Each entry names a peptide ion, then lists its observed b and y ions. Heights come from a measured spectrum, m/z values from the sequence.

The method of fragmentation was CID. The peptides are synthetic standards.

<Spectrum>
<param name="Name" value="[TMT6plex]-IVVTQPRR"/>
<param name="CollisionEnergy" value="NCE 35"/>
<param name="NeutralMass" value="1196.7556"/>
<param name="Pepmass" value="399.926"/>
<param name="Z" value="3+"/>
<masses>512.329 175.119 428.273 442.323 541.391 214.640 343.254 378.727 642.439 329.193 770.497 331.220 278.669 556.331 657.379 166.114</masses>
<heights>1.00 0.63 0.62 0.61 0.61 0.35 0.30 0.21 0.21 0.18 0.10 0.08 0.07 0.07 0.04 0.03</heights>
<annotation>"b7²⁺" "y1" "y3" "b2" "b3" "y3²⁺" "b1" "y6²⁺" "b4" "y5²⁺" "b5" "y2" "y4²⁺" "y4" "y5" "y2²⁺"</annotation>
</Spectrum>

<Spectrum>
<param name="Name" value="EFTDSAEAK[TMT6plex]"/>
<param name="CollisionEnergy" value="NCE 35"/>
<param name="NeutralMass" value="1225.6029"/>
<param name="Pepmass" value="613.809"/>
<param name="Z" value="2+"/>
<masses>447.313 376.276 576.355 851.342 647.393 734.425 475.753 780.305 651.262 493.193 580.225 849.452 950.499 277.118 367.716 378.166 549.287 324.200 425.229</masses>
<heights>1.00 0.97 0.94 0.35 0.32 0.25 0.24 0.22 0.21 0.19 0.16 0.14 0.12 0.04 0.04 0.04 0.04 0.02 0.02</heights>
<annotation>"y2" "y1" "y3" "b8" "y4" "y5" "y7²⁺" "b7" "b6" "b4" "b5" "y6" "y7" "b2" "y5²⁺" "b3" "y8²⁺" "y4²⁺" "y6²⁺"</annotation>
</Spectrum>

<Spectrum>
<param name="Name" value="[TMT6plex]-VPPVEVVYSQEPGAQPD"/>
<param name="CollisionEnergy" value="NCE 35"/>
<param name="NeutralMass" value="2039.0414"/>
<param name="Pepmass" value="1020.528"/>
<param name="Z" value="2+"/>
<masses>1456.788 584.267 841.369 1112.655 949.592 1809.958 1327.746 1681.900 850.524 928.401 1091.464 713.310 1711.817 1199.687 329.239 359.156 622.413 751.455 1190.532</masses>
<heights>1.00 0.47 0.21 0.21 0.18 0.17 0.15 0.13 0.08 0.08 0.08 0.07 0.07 0.06 0.05 0.03 0.02 0.02 0.02</heights>
<annotation>"b11" "y6" "y8" "b8" "b7" "b15" "b10" "b14" "b6" "y9" "y10" "y7" "y16" "b9" "b1" "y3" "b4" "b5" "y11"</annotation>
</Spectrum>

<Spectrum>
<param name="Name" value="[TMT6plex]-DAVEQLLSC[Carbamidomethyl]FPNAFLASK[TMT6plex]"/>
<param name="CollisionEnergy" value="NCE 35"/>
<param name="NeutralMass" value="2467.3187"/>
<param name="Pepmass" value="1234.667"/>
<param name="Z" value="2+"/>
<masses>1076.630 1470.761 998.572 885.488 772.404 1085.604 1583.845 1383.729 1392.703 644.345 1696.929 515.303 534.345 1223.699 647.429 794.497 463.308 416.234 979.577 1824.988 848.968 865.534 1674.836 376.276 1245.635 1934.988 1954.031 1821.904 612.353 1062.572 1603.799 345.197 977.519 692.368 792.426 912.998 1489.756 1027.053</masses>
<heights>1.00 0.69 0.66 0.64 0.49 0.37 0.36 0.32 0.30 0.27 0.18 0.17 0.15 0.14 0.13 0.13 0.12 0.10 0.10 0.10 0.09 0.09 0.09 0.08 0.07 0.06 0.06 0.05 0.04 0.04 0.04 0.03 0.03 0.02 0.02 0.02 0.02 0.01</heights>
<annotation>"y8" "y11" "b7" "b6" "b5" "b8" "y12" "y10" "b10" "b4" "y13" "b3" "y3" "y9" "y4" "y5" "y2" "b2" "y7" "y14" "y13²⁺" "y6" "b13" "y1" "b9" "b15" "y15" "b14" "y9²⁺" "y17²⁺" "b12" "b1" "y15²⁺" "y10²⁺" "y12²⁺" "y14²⁺" "b11" "y16²⁺"</annotation>
</Spectrum>

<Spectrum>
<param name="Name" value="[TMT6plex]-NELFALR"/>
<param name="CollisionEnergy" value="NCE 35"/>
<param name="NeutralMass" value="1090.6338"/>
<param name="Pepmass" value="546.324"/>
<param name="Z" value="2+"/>
<masses>804.445 917.529 473.256 733.408 619.393 175.119 586.340 344.213 748.435 506.309 359.240 288.203 253.658 310.200</masses>
<heights>1.00 0.65 0.58 0.49 0.44 0.35 0.34 0.19 0.15 0.11 0.07 0.05 0.02 0.01</heights>
<annotation>"b5" "b6" "b2" "b4" "y5" "y1" "b3" "b1" "y6" "y4" "y3" "y2" "y4²⁺" "y5²⁺"</annotation>
</Spectrum>

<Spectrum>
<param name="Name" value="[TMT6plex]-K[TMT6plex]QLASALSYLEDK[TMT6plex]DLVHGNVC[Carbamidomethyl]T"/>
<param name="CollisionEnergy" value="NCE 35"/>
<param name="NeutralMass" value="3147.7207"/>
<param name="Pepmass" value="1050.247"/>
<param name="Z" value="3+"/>
<masses>1231.727 1125.651 1182.193 1300.257 687.288 1217.628 585.884 889.509 899.608 989.991 686.366 1014.467 1068.138 629.400 1778.010 529.342 767.474 587.428 986.640 1170.761 493.824 831.995 786.356 828.571 946.475 1328.767 710.932 1057.677 1257.793 1281.657 1371.725 1385.789 1662.983 450.308 715.487 743.880 808.401 864.943 1161.086 1435.323 1486.752 1615.795 414.789 507.737 1082.051 1420.856 1533.940</masses>
<heights>1.00 0.68 0.45 0.25 0.20 0.15 0.12 0.11 0.11 0.11 0.10 0.10 0.10 0.09 0.09 0.07 0.07 0.06 0.06 0.06 0.05 0.05 0.04 0.04 0.04 0.04 0.03 0.03 0.03 0.03 0.03 0.03 0.03 0.02 0.02 0.02 0.02 0.02 0.02 0.02 0.02 0.02 0.01 0.01 0.01 0.01 0.01</heights>
<annotation>"b16²⁺" "b14²⁺" "b15²⁺" "b17²⁺" "y6" "y20²⁺" "b7²⁺" "b12²⁺" "b4" "y15²⁺" "y10²⁺" "y9" "b13²⁺" "b8²⁺" "b12" "b6²⁺" "b10²⁺" "b1" "b5" "b7" "b5²⁺" "b11²⁺" "y7" "b3" "y14²⁺" "b18²⁺" "b9²⁺" "b6" "b8" "y21²⁺" "y10" "b19²⁺" "b11" "b4²⁺" "b2" "y11²⁺" "y12²⁺" "y13²⁺" "y19²⁺" "b20²⁺" "y11" "y12" "b3²⁺" "y9²⁺" "y17²⁺" "b9" "b10"</annotation>
</Spectrum>

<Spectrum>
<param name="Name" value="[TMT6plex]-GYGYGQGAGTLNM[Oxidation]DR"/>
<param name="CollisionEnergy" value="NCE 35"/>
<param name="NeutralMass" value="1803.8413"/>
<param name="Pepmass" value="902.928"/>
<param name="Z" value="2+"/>
<masses>1630.737 855.420 983.478 670.340 1254.632 1135.516 450.255 950.436 507.276 727.361 1141.548 1355.601 822.377 1368.675 912.441 1040.500 1298.579 1518.664 664.308 287.192 551.224 893.415 759.836 1078.495 765.356 290.146 437.181 1515.710 649.793</masses>
<heights>1.00 0.83 0.69 0.60 0.48 0.40 0.38 0.36 0.34 0.34 0.34 0.34 0.31 0.31 0.24 0.21 0.16 0.14 0.12 0.10 0.10 0.10 0.09 0.09 0.07 0.03 0.03 0.03 0.02</heights>
<annotation>"b14" "b6" "b8" "b4" "b11" "y11" "b2" "y9" "b3" "b5" "b10" "y13" "y7" "b12" "b7" "b9" "y12" "y14" "y5" "b1" "y4" "y8" "y14²⁺" "y10" "y6" "y2" "y3" "b13" "y12²⁺"</annotation>
</Spectrum>

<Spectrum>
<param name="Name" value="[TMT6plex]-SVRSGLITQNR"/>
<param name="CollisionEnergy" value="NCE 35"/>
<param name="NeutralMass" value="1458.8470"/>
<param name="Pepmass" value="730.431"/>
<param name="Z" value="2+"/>
<masses>643.375 1285.743 572.372 888.490 586.353 801.458 942.593 1171.700 518.268 631.352 659.404 415.258 416.271 417.220 522.324 522.799 1043.641 289.162 317.202 716.425 744.436 829.509 1044.591 1143.659</masses>
<heights>1.00 0.65 0.48 0.43 0.26 0.22 0.17 0.17 0.13 0.13 0.13 0.09 0.09 0.09 0.09 0.09 0.09 0.04 0.04 0.04 0.04 0.04 0.04 0.04</heights>
<annotation>"b10²⁺" "b10" "b3" "y8" "b9²⁺" "y7" "b7" "b9" "y4" "y5" "b4" "b6²⁺" "b2" "y3" "b8²⁺" "y9²⁺" "b8" "y2" "b1" "b5" "y6" "b6" "y9" "y10"</annotation>
</Spectrum>

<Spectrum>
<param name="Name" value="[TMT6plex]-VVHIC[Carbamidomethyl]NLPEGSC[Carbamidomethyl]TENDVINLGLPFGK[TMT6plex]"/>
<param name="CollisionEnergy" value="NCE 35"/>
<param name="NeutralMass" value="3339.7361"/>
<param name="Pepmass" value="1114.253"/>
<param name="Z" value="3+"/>
<masses>1332.670 677.418 1247.617 847.524 1077.511 1191.075 1276.128 1027.977 1065.608 1074.651 1134.053 678.450 790.502 960.608 1138.575 1187.735 913.442 952.524 970.464 1291.703 1454.730 433.297 1286.803 1483.241 376.276 1401.830 533.307 565.366 580.366 848.921 953.501 997.017 1025.527 1435.756 1515.873 646.355 701.419 758.440 798.397 822.962 838.481 1090.049 1195.117 1348.724 1381.196 1388.696 1457.225 1595.787 1825.877</masses>
<heights>1.00 0.63 0.54 0.33 0.30 0.24 0.24 0.22 0.20 0.20 0.19 0.15 0.08 0.08 0.08 0.08 0.07 0.05 0.05 0.05 0.05 0.04 0.04 0.04 0.03 0.03 0.02 0.02 0.02 0.02 0.02 0.02 0.02 0.02 0.02 0.01 0.01 0.01 0.01 0.01 0.01 0.01 0.01 0.01 0.01 0.01 0.01 0.01 0.01</heights>
<annotation>"b22²⁺" "y4" "b20²⁺" "y6" "b17²⁺" "b19²⁺" "b21²⁺" "b16²⁺" "b7" "y8" "b18²⁺" "b4" "y5" "y7" "y19²⁺" "y9" "b14²⁺" "b6" "b15²⁺" "b9" "b24²⁺" "y2" "y10" "b25²⁺" "y1" "y11" "b7²⁺" "b3" "y3" "b13²⁺" "y15²⁺" "y16²⁺" "y17²⁺" "b11" "y12" "b9²⁺" "y11²⁺" "y12²⁺" "b12²⁺" "y13²⁺" "b5" "y18²⁺" "y20²⁺" "b10" "b23²⁺" "y23²⁺" "y24²⁺" "b12" "b14"</annotation>
</Spectrum>

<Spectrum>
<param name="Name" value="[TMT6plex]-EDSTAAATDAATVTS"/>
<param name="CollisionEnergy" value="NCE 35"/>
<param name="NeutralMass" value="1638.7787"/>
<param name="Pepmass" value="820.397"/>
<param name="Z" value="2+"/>
<masses>875.431 1233.580 733.357 765.362 804.394 976.478 1091.505 1162.542</masses>
<heights>1.00 1.00 0.67 0.67 0.67 0.67 0.33 0.33</heights>
<annotation>"b7" "b11" "b5" "y8" "b6" "b8" "b9" "b10"</annotation>
</Spectrum>